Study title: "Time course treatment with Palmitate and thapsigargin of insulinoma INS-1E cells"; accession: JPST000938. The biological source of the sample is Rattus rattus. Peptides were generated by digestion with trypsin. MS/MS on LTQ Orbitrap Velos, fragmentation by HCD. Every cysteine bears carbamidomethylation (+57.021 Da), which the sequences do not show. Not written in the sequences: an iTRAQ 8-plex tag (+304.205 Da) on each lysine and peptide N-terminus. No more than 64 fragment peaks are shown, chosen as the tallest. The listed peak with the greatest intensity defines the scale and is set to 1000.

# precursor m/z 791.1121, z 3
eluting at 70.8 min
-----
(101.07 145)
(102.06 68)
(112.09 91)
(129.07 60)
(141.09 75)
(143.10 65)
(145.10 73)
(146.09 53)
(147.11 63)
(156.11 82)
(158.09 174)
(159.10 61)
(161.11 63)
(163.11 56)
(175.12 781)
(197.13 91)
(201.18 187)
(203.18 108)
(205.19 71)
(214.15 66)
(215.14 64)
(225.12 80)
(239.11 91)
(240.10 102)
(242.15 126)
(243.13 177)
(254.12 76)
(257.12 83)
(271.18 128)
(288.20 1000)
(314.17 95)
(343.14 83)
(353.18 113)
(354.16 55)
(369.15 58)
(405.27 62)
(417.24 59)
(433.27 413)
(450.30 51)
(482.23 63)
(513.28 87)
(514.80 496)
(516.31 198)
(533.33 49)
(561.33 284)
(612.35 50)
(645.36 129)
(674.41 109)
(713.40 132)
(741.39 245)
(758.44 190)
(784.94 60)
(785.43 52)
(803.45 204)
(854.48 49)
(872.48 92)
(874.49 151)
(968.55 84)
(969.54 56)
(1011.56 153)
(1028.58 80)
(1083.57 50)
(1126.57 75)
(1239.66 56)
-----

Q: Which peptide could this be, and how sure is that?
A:
- QQLEALQLDGGRLEVELR: 99%

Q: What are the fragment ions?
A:
288.20 y2
175.12 y1
514.80 y9 2+
433.27 b1
561.33 b2
803.45 b4
516.31 y4
758.44 y6
243.13 int(LE)
158.09 y1-NH3
1011.56 y9-NH3
874.49 b5
101.07 Imm-Q
645.36 y5
271.18 y2-NH3
242.15 int(QL)
674.41 b3
314.17 y5-H2O 2+
112.09 Imm-R-NH3
225.12 int(LE-H2O)
1028.58 y9
1126.57 y10-NH3
102.06 Imm-E
214.15 int(QL-CO)
215.14 int(LE-CO)
405.27 a1
784.94 y14 2+
417.24 y3
1239.66 y11-NH3
785.43 parent-NH3 3+
533.33 a2

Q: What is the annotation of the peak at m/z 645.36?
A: At m/z 645.36 the ion is y5, which denotes the last 5 residues (EVELR), charge 1+.